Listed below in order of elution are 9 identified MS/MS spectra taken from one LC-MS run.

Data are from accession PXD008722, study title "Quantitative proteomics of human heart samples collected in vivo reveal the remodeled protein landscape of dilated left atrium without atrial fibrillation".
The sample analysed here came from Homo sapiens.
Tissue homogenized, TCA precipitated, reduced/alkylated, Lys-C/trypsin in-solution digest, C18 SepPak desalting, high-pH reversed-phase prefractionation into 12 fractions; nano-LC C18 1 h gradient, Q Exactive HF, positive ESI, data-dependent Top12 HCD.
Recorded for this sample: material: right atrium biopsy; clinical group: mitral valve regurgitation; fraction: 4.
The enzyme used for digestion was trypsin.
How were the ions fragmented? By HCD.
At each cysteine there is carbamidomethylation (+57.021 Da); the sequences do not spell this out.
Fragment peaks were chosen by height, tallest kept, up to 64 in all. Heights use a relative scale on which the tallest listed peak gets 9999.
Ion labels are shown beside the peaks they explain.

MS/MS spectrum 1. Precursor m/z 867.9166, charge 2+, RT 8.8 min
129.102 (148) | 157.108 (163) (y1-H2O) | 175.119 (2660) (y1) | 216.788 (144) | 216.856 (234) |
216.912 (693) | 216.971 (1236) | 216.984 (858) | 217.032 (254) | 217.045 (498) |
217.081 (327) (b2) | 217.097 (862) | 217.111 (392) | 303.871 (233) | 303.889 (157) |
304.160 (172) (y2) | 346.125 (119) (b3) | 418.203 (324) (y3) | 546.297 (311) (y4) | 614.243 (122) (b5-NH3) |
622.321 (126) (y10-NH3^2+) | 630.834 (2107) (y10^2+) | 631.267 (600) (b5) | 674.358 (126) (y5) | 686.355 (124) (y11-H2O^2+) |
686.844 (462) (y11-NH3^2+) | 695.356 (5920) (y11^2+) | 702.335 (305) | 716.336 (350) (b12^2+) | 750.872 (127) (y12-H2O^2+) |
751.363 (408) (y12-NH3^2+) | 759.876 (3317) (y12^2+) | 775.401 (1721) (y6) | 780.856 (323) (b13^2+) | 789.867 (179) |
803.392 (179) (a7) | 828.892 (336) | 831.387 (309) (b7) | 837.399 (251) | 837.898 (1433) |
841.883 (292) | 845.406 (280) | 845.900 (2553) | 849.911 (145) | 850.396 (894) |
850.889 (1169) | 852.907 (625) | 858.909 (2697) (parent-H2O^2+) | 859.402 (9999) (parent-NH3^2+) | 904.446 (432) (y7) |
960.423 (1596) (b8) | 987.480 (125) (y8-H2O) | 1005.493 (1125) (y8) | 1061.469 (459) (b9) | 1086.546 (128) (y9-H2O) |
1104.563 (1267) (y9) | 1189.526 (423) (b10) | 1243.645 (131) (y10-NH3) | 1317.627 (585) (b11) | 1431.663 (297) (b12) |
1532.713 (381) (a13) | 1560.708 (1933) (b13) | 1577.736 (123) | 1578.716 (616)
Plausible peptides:
1. SEEERVTETQKNER	0.99

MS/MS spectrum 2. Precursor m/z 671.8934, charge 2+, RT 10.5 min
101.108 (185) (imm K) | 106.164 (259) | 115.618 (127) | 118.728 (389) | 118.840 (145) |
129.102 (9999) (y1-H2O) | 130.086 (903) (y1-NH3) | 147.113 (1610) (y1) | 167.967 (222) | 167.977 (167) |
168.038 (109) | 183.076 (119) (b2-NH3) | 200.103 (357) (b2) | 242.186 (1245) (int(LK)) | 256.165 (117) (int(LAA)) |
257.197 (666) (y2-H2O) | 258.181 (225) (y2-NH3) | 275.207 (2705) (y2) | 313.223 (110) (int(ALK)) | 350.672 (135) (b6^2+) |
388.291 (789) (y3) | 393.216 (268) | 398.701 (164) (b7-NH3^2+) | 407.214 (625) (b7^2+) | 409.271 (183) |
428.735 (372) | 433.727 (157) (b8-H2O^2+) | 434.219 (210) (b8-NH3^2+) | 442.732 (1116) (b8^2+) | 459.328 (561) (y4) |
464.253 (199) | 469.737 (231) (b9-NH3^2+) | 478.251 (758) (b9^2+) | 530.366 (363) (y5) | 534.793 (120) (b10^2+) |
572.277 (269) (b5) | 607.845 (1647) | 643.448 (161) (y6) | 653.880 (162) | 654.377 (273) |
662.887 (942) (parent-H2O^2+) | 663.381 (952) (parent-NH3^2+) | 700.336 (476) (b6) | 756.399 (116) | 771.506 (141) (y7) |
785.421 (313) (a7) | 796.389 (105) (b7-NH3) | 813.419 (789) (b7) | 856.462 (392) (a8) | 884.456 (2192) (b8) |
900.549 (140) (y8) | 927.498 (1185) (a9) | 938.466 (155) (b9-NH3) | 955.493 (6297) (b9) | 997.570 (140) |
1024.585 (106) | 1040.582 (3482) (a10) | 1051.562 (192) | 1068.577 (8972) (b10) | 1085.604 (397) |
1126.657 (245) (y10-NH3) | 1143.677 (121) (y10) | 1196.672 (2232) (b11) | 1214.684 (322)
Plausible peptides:
1. AQSREQLAALKK	0.99

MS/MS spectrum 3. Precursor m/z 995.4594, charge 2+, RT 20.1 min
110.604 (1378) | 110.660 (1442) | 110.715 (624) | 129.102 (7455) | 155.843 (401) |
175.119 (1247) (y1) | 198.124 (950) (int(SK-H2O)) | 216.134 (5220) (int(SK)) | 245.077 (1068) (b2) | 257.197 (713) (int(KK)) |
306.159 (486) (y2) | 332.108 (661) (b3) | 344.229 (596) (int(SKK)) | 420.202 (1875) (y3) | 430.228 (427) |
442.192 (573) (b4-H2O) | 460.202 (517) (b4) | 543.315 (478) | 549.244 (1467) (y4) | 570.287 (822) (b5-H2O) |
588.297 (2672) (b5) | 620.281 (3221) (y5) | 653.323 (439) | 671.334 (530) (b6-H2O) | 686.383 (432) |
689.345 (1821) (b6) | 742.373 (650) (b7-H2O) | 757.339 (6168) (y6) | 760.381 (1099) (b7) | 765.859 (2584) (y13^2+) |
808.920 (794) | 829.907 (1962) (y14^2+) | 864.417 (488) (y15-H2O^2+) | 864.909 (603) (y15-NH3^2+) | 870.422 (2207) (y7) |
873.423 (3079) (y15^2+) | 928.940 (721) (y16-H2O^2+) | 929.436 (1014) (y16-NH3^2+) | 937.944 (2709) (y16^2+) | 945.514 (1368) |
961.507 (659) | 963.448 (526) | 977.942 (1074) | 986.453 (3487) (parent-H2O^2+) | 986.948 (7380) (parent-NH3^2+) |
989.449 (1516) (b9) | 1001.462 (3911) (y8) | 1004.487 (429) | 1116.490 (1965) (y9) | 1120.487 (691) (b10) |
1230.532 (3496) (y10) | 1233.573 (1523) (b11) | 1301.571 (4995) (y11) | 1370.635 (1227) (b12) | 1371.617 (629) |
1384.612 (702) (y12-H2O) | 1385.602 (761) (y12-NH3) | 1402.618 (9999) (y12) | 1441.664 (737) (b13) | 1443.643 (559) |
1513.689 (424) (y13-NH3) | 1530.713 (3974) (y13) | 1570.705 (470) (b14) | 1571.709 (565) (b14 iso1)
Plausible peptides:
1. DESKKTANDMIHAENMR	0.99

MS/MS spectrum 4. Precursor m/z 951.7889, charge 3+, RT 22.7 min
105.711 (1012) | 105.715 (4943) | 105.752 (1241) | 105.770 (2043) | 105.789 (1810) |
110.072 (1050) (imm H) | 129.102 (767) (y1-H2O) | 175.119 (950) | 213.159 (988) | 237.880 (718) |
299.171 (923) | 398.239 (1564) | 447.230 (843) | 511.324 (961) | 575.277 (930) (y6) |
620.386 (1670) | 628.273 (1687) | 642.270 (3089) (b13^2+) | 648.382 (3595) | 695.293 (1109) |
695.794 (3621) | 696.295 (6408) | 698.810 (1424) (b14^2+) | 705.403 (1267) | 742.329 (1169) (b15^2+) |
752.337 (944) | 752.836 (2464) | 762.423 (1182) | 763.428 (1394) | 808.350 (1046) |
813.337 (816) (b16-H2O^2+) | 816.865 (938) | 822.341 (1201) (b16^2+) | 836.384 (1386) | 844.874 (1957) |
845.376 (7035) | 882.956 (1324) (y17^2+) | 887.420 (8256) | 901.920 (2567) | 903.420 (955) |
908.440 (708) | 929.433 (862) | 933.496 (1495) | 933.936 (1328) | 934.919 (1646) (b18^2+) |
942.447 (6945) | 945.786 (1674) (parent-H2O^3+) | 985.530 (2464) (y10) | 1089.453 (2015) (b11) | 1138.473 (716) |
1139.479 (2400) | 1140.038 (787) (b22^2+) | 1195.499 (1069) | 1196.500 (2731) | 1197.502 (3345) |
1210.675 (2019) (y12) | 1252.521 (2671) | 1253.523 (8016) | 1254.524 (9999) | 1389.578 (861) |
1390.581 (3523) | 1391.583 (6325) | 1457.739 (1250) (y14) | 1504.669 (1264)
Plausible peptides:
1. SRNQGGESASDGHISCPKPSIIGNAGEK	0.90

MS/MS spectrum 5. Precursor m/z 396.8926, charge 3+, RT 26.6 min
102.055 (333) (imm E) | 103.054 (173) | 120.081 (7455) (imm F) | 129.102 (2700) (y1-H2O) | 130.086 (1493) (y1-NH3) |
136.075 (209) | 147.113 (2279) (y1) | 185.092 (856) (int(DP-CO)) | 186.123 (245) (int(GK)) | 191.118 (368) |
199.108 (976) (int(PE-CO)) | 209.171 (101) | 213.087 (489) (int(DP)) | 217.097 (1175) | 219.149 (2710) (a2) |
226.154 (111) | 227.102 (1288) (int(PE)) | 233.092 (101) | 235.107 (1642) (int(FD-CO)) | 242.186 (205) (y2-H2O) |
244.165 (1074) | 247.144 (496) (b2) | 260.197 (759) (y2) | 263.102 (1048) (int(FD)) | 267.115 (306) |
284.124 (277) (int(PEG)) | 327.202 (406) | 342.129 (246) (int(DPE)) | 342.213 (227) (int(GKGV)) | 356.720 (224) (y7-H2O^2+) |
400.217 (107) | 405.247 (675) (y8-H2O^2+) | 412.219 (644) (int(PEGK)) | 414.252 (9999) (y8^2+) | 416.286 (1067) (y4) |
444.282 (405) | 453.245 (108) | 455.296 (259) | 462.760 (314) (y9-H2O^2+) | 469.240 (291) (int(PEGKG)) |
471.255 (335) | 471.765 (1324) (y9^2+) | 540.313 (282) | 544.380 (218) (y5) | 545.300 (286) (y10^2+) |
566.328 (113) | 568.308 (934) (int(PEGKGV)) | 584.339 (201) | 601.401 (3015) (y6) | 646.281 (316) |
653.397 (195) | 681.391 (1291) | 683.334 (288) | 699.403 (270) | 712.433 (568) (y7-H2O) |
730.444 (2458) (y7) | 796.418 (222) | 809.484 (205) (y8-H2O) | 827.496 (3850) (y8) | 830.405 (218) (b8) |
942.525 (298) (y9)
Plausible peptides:
1. VFDPEGKGVLK	0.99

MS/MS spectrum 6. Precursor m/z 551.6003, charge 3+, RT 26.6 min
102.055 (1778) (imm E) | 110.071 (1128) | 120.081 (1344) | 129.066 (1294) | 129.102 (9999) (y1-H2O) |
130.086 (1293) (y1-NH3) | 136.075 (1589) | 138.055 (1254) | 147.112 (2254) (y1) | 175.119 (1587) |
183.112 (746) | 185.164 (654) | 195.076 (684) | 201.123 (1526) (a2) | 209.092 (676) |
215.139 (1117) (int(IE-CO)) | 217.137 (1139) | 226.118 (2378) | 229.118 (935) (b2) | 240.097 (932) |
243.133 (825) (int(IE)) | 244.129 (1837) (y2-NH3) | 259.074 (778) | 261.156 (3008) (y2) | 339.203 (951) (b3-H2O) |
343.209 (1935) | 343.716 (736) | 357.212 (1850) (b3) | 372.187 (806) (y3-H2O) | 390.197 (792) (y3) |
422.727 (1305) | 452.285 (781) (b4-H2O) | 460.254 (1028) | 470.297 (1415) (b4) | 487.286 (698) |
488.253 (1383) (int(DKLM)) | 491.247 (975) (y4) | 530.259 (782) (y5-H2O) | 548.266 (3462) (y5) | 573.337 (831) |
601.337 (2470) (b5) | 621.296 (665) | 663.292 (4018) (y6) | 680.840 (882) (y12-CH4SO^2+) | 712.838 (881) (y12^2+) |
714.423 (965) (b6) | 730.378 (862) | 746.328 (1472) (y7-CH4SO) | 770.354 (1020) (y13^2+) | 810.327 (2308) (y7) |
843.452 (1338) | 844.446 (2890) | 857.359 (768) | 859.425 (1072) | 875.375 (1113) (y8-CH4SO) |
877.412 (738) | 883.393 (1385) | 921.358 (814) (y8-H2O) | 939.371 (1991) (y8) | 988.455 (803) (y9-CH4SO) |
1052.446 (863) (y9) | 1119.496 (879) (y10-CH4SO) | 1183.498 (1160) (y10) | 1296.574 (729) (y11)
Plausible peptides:
1. IDKLMIEM(ox)DGTENK	0.99

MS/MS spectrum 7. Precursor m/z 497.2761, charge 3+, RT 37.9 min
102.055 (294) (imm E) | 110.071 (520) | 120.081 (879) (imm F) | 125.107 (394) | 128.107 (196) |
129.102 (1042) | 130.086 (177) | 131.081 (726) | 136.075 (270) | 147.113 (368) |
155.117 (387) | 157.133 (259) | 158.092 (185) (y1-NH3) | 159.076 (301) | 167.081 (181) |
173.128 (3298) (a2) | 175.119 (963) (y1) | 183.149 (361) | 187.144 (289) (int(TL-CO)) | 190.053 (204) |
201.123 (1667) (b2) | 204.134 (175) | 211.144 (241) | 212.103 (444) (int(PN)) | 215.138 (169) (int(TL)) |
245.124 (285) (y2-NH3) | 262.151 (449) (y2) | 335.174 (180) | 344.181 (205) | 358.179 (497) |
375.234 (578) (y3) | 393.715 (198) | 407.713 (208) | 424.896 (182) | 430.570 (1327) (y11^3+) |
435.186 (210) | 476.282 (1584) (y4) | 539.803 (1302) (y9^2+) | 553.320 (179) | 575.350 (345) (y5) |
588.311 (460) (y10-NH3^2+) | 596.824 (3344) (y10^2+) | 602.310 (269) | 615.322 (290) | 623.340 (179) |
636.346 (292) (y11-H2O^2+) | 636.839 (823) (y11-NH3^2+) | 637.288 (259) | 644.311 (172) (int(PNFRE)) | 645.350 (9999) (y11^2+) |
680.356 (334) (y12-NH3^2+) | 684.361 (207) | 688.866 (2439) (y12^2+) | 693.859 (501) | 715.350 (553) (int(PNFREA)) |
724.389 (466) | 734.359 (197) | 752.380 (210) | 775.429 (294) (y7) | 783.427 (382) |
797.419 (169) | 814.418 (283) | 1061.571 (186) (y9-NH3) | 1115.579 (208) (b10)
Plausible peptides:
1. LSPNFREAVTLSR	0.99

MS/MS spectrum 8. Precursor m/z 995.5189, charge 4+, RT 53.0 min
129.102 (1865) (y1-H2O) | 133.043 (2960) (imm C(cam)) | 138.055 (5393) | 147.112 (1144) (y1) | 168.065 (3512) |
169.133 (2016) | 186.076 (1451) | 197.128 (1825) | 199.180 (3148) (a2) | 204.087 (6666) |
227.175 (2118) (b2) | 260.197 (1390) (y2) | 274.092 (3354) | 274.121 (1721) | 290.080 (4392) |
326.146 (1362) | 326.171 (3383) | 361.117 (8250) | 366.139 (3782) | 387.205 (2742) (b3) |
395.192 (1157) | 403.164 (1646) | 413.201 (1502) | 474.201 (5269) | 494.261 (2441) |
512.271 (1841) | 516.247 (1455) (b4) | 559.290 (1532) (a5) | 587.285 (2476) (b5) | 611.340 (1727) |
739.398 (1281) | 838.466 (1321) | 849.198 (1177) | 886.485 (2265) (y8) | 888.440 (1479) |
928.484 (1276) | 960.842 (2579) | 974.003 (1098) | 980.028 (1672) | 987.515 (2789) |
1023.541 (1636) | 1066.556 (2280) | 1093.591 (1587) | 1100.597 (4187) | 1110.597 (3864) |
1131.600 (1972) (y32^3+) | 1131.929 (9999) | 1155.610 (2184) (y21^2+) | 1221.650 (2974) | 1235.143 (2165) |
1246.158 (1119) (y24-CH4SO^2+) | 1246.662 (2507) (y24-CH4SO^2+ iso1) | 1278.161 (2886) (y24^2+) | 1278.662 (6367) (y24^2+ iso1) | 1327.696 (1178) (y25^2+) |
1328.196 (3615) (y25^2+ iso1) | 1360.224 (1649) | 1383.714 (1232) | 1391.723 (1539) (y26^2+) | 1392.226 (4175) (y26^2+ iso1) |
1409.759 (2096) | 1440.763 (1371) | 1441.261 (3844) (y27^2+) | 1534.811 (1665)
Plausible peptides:
1. ILCEAPVESVVQVSGTVISRPAGQENPKM(ox)PTGEIEIK	0.90

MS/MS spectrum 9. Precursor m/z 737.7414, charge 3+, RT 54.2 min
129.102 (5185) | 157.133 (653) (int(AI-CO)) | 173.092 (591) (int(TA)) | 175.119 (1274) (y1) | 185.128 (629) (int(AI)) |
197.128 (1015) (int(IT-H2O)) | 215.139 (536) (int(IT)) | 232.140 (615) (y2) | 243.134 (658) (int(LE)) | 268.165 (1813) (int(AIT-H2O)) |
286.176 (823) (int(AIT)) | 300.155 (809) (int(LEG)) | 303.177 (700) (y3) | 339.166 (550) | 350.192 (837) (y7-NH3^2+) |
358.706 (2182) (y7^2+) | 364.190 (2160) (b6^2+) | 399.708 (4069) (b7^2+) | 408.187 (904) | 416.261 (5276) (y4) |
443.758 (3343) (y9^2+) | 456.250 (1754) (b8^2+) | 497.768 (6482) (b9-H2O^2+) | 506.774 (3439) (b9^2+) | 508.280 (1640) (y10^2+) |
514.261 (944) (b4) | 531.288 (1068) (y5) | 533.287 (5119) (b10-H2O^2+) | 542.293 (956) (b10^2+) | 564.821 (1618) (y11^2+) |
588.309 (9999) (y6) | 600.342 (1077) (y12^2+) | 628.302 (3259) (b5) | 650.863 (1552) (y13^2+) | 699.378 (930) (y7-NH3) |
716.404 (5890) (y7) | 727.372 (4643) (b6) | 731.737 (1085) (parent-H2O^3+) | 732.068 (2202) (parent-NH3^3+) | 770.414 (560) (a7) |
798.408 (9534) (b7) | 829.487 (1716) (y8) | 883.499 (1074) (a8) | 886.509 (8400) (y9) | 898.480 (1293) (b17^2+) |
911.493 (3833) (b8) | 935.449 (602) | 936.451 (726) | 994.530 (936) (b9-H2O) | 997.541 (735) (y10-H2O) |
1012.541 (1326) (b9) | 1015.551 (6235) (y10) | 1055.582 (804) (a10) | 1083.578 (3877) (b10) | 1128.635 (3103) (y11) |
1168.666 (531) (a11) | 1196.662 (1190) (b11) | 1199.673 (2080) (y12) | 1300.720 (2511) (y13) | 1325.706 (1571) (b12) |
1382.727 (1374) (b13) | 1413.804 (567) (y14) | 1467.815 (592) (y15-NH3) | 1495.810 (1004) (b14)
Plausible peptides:
1. REVENVAITALEGLKGDLAGR	0.99